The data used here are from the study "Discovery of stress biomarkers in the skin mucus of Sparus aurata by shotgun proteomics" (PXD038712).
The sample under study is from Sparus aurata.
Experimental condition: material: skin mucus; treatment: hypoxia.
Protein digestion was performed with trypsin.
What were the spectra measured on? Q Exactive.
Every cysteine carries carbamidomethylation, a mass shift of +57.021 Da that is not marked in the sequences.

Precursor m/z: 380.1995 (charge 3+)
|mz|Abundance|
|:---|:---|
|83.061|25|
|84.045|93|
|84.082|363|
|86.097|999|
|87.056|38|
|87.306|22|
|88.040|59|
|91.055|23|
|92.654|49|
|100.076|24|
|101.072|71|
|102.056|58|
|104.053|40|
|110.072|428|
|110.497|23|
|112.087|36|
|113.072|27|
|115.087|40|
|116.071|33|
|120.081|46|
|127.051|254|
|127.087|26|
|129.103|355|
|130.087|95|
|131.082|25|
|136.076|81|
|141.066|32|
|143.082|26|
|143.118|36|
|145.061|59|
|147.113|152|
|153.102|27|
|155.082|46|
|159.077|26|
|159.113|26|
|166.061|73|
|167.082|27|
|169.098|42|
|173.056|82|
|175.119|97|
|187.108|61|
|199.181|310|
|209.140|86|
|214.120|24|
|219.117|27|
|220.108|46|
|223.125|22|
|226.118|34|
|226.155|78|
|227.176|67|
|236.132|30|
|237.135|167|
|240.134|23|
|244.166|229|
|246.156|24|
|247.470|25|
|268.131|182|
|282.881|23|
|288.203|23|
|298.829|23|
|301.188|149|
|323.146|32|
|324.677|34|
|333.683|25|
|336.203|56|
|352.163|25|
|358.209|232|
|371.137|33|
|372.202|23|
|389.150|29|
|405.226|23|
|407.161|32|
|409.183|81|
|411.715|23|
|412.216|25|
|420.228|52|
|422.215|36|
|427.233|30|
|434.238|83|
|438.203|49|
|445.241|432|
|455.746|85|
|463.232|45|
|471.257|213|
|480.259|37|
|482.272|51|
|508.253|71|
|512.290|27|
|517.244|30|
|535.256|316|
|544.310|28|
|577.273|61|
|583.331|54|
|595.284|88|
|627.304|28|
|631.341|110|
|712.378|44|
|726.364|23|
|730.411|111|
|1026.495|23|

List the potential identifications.
#1 GDVHVSVSGGPK	99%

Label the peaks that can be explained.
445.24 [y5], 110.07 [immonium H], 84.08 [immonium K-NH3], 129.10 [y1-H2O], 358.21 [y4], 244.17 [y2], 147.11 [y1], 301.19 [y3], 730.41 [y8], 631.34 [y7], 130.09 [y1-NH3], 595.28 [b6], 434.24 [y9²⁺], 173.06 [b2], 409.18 [b4], 226.16 [y2-H2O], 508.25 [b5], 577.27 [b6-H2O], 145.06 [a2], 88.04 [immonium D], 336.20 [VHV internal], 480.26 [a5], 427.23 [y5-H2O], 544.31 [y6], 352.16 [DVH internal], 214.12 [y5-H2O²⁺], 223.13 [y5²⁺]

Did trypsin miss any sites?
It has none.

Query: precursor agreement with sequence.
Since the calculated m/z is 380.1999, the error works out to -1.0 ppm.

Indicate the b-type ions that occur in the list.
b2, b4, b5 and b6.

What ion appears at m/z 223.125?
m/z 223.125, ion y5²⁺, the last 5 residues (SGGPK), charge 2+.